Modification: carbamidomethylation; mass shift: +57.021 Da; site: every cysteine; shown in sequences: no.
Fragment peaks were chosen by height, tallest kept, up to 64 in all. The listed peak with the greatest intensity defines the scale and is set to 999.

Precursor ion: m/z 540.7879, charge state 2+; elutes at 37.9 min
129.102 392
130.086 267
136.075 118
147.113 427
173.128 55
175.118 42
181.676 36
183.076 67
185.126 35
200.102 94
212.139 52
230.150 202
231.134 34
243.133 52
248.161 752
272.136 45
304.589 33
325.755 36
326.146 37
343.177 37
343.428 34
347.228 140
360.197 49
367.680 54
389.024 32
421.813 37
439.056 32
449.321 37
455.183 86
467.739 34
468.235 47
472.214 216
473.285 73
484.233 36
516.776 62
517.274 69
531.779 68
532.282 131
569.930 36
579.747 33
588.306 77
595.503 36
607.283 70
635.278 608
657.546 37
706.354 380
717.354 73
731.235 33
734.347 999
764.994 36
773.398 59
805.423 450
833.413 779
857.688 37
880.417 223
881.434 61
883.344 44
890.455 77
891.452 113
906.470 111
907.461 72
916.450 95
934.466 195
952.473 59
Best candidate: (fo)-SRAEYVVTK [70%]; alternatively S(fo)RAEYVVTK [15%]; alternatively another sequence or form [15%]
Positional isomers that this scan does not fully resolve.
Protein: NADH dehydrogenase [ubiquinone] iron-sulfur protein 7, mitochondrial (Ndufs7, Q9DC70); Residues: 69-77; Neutral mass: 1079.561 Da
Fragment annotation (top candidate):
129.102 392 y1-H2O
130.086 267 y1-NH3
136.075 118 imm Y
147.113 427 y1
173.128 55 n/a
175.118 42 n/a
181.676 36 n/a
183.076 67 n/a
185.126 35 n/a
200.102 94 n/a
212.139 52 n/a
230.150 202 y2-H2O
231.134 34 y2-NH3
243.133 52 n/a
248.161 752 y2
272.136 45 b2
304.589 33 n/a
325.755 36 n/a
326.146 37 b3-NH3
343.177 37 b3
343.428 34 n/a
347.228 140 y3
360.197 49 n/a
367.680 54 b6^2+
389.024 32 n/a
421.813 37 n/a
439.056 32 n/a
449.321 37 n/a
455.183 86 b4-NH3
467.739 34 b8^2+
468.235 47 n/a
472.214 216 b4
473.285 73 n/a
484.233 36 n/a
516.776 62 n/a
517.274 69 n/a
531.779 68 p-H2O^2+
532.282 131 p-NH3^2+
569.930 36 n/a
579.747 33 n/a
588.306 77 n/a
595.503 36 n/a
607.283 70 a5
635.278 608 b5
657.546 37 n/a
706.354 380 a6
717.354 73 n/a
731.235 33 n/a
734.347 999 b6
764.994 36 n/a
773.398 59 n/a
805.423 450 a7
833.413 779 b7
857.688 37 n/a
880.417 223 n/a
881.434 61 n/a
883.344 44 n/a
890.455 77 n/a
891.452 113 n/a
906.470 111 a8
907.461 72 n/a
916.450 95 b8-H2O
934.466 195 b8
952.473 59 n/a

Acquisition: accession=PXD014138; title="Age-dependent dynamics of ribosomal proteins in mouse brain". The biological material was derived from Mus musculus. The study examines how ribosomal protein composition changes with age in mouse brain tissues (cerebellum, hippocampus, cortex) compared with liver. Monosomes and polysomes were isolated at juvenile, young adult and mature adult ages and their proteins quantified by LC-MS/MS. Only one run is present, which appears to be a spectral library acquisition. Sample conditions: strain: CD-1 IGS. enzyme=trypsin. Instrument | Orbitrap Fusion.